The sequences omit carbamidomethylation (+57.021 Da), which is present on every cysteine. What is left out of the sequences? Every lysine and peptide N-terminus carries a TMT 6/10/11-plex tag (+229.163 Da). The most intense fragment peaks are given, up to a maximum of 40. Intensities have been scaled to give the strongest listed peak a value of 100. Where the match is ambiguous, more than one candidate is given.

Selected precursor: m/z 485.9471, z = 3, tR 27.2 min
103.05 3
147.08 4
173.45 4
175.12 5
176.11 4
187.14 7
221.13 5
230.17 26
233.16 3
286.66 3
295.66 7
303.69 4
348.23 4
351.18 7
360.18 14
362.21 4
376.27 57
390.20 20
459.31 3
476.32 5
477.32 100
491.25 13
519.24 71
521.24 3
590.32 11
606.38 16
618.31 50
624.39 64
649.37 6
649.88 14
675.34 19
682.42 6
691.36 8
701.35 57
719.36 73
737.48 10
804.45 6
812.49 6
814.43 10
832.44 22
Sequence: CEVTLFTK (prob. 99%)
Calculated mass: 1454.8209 Da
Mass error: -1.0 ppm
Bonds covered: 7 of 7
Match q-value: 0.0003
Order not shown by the fragments: none
Identified fragments: cleaved tag (230.17), y3-H2O++ (303.69), a1 (362.21), y1 (376.27), b1 (390.20), y2-H2O (459.31), y2 (477.32), a2 (491.25), b2 (519.24), a3 (590.32), y3-H2O (606.38), b3 (618.31), y3 (624.39), a4 (691.36), b4-H2O (701.35), b4 (719.36), y4 (737.48), a5 (804.45), b5-H2O (814.43), b5 (832.44)

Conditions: Source species: Arabidopsis thaliana. Quantitative proteomics of Arabidopsis thaliana seedlings comparing the gr1 mutant with wild type. Samples were TMT 6-plex labelled, pooled and fractionated by high pH reverse-phase HPLC, so each run is one fraction of the mixed sample. Recorded for this sample: material: seedling. The proteins underwent trypsin digestion. These are HCD spectra acquired on Q Exactive.